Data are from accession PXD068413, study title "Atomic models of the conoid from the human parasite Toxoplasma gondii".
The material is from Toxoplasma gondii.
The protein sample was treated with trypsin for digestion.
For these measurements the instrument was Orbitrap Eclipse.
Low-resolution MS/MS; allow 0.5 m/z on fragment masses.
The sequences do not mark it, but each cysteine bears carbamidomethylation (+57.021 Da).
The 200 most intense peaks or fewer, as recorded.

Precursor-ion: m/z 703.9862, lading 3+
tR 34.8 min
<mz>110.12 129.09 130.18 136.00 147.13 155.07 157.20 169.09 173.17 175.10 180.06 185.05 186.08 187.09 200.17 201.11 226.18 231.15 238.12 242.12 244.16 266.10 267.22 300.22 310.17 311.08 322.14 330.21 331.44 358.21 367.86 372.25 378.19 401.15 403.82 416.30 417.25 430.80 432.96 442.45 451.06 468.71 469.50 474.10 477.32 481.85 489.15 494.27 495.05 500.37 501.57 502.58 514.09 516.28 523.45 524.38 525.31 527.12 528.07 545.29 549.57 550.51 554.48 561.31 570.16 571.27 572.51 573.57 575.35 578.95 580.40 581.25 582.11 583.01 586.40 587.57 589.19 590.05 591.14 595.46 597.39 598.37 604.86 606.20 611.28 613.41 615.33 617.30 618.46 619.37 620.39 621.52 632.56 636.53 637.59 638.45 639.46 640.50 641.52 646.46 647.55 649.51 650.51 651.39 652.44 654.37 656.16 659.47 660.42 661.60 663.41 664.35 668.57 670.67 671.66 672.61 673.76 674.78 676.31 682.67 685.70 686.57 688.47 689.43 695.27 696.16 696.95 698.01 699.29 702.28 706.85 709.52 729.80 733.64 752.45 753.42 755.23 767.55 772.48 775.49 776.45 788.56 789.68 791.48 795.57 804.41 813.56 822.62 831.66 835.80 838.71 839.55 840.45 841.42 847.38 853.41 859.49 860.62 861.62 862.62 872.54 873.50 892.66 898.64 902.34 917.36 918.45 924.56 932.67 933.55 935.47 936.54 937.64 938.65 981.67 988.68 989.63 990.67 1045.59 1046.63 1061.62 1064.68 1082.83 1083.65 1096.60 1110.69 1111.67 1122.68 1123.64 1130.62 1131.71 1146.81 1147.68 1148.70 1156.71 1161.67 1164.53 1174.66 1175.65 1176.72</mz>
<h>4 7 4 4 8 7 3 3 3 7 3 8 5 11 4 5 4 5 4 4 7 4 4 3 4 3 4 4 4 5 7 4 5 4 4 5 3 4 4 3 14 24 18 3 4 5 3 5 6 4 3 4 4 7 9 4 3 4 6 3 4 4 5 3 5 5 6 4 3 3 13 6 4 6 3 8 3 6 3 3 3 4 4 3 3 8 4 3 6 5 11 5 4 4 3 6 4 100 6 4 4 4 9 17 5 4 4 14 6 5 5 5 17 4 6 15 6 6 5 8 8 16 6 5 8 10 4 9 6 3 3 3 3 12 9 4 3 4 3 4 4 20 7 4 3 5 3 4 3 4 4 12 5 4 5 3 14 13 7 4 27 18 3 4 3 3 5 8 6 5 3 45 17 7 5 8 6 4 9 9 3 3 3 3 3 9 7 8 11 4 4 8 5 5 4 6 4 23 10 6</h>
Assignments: y3 451.06 | y4 580.40 | y5 651.39 | y6 752.45 | y7 839.55 | y8 936.54 | y10 1122.68 | b5 659.47 | b6 788.56 | b7 859.49 | b8 988.68 | b9 1045.59 | b9^2 523.45 | b10 1174.66 | y4 13C 581.25 | y5 13C 652.44 | b5 13C 660.42 | y6 13C 753.42 | b6 13C 789.68 | y7 13C 840.45 | y8 13C 937.64 | b8 13C 989.63 | b10 13C 1175.65
Possible sequences: {"RLM[+15.9949]LEEAEGEPSTAEEM[+15.9949]R": "very high, 99%"}
Modified residues: oxidation on M3 and oxidation on M17; Formula: C84H140N24O35S2; Theoretical neutral mass: 2108.9354 Da; Mass error: +0.6 ppm; Matched intensity: 21%; Bond coverage: 11 of 17; Protein match: RNA recognition motif-containing protein (TGME49_208970, A0A125YWZ4); Protein's organism: Toxoplasma gondii; Measured neutral mass: 2108.937 Da; Residues the ladder does not order: R1-E5, E16-R18